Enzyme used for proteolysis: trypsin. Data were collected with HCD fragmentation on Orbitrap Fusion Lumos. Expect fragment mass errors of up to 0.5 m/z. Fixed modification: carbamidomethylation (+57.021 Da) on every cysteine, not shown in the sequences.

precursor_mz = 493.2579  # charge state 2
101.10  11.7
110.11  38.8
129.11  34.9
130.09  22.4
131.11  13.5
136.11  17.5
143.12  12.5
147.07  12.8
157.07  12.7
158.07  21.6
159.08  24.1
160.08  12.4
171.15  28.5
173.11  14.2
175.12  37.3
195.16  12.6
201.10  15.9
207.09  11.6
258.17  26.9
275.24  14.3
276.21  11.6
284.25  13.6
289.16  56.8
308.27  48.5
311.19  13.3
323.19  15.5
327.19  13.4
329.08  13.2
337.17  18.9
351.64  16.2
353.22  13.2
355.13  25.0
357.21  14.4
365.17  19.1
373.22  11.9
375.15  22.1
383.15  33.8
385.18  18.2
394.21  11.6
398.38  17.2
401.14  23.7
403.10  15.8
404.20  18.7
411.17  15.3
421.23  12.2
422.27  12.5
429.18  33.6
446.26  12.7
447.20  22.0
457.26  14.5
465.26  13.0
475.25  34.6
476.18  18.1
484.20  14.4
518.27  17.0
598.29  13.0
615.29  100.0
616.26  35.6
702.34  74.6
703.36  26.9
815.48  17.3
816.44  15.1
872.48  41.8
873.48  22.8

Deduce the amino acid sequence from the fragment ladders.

The neutral mass calculated from the precursor m/z 493.2579 and charge 2+ is 984.501 Da.

y-ion ladder, read starting at the C-terminus, from H2O plus a proton (19.018):
y1 175.12: +156.10 = R
y2 289.16: +114.04 = N
y3 404.20: +115.04 = D
y4 518.27: +114.07 = N
y5 615.29: +97.02 = P
y6 702.34: +87.05 = S
y7 815.48: +113.14 = L/I
y8 872.48: +57.00 = G
Gap from the last y ion to MH+: 113.03 = L/I

b ions in order from the N-terminus, measured from a proton (1.007):
b2 171.15: +170.14 = a gap (could be A + V, or G + L/I, in either order)
b3 284.25: +113.10 = L/I

Spectrum assigned to LGLSPNDNR (calc. 984.499 Da). Telling L from I takes more than these masses.

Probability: 99%
Labelled peaks: 143.12 a2; 157.07 y1-H2O; 158.07 y1-NH3; 171.15 b2; 175.12 y1; 284.25 b3; 289.16 y2; 308.27 y5++; 351.64 y6++; 353.22 b4-H2O; 404.20 y3; 484.20 precursor-H2O++; 518.27 y4; 598.29 y5-NH3; 615.29 y5; 616.26 y5 iso1; 702.34 y6; 703.36 y6 iso1; 815.48 y7; 872.48 y8; 873.48 y8 iso1